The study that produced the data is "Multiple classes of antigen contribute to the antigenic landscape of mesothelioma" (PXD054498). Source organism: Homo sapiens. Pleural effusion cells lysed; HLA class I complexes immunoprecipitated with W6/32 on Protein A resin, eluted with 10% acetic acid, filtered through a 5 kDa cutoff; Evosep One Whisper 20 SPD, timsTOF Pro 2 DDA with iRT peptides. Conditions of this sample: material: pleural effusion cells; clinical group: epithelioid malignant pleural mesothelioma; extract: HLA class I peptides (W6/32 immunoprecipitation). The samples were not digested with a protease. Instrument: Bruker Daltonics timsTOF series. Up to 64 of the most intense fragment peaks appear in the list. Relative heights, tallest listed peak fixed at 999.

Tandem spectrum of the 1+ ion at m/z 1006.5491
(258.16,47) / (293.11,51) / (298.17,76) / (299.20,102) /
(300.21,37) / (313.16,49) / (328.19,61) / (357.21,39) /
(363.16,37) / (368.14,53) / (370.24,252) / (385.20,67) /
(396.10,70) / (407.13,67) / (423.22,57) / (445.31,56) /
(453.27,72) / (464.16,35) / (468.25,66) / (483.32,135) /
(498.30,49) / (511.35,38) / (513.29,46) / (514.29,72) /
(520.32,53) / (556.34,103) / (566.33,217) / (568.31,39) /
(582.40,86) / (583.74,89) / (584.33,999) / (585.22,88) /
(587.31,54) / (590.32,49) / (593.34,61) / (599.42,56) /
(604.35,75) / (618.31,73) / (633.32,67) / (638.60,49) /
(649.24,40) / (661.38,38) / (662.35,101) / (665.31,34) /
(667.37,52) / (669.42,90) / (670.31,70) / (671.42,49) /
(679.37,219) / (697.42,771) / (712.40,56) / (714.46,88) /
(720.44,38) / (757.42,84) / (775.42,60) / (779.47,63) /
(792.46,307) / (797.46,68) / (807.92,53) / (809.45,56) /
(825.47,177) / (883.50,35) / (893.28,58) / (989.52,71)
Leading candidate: DVIGKALQY
Conf.: very strong, 99%
Formula: C46H75N11O14 | Calculated mass: 1005.5495 Da | Precursor error: -7.6 ppm | Share of listed intensity explained: 58% | Species: Homo sapiens | Neutral mass: 1005.542 Da | Residues whose order the peaks leave open: D1-V2
Ions assigned: {"584.33": "b6", "697.42": "b7", "792.46": "y7", "370.24": "IGKA internal", "679.37": "y6", "566.33": "b6-H2O", "825.47": "b8", "556.34": "a6", "299.20": "IGK internal", "662.35": "y6-NH3", "669.42": "a7", "989.52": "p-NH3", "385.20": "b4", "328.19": "b3", "775.42": "y7-NH3", "423.22": "y3", "513.29": "b5", "357.21": "a4"}